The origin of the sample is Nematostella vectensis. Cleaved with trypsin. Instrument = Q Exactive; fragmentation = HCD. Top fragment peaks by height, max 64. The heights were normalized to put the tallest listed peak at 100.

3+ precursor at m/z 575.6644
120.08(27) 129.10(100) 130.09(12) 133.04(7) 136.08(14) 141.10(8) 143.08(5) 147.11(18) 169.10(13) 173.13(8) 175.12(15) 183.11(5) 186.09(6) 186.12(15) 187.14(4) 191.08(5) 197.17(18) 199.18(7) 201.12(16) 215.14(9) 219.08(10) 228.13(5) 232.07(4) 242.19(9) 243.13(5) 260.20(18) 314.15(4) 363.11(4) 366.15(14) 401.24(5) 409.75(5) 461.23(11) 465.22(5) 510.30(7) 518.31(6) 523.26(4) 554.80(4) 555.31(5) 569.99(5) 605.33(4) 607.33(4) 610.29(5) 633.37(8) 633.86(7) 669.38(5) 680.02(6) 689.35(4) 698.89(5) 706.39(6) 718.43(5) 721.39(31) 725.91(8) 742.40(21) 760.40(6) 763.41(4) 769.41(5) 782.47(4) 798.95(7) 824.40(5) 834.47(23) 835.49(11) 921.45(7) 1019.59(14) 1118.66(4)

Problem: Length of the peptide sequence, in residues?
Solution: The peptide has 14 residues.

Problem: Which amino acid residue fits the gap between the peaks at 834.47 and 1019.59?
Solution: The spacing comes out at 185.12. That corresponds to lysine (K) with carbamidomethylation, residue mass 185.12.

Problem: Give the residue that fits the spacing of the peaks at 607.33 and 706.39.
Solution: The spacing comes out at 99.06. That corresponds to valine (V), residue mass 99.07.

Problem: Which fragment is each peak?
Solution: 120.08 (imm. F) | 129.10 (y1-H2O) | 130.09 (y1-NH3) | 147.11 (y1) | 242.19 (b2) | 260.20 (y2) | 366.15 (int(SMF)) | 465.22 (int(SMFV)) | 510.30 (y8++) | 569.99 (p-NH3+++) | 607.33 (b5) | 633.37 (y10++) | 698.89 (y11++) | 706.39 (b6) | 721.39 (y6) | 742.40 (y12++) | 798.95 (y13++) | 834.47 (y7) | 1019.59 (y8) | 1118.66 (y9)

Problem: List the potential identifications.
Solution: KISMFVK(cam)LFGQELK - good, 90%

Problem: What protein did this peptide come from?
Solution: Vitellogenin (NEMVEDRAFT_v1g205229, A7S177), residues 838 to 851.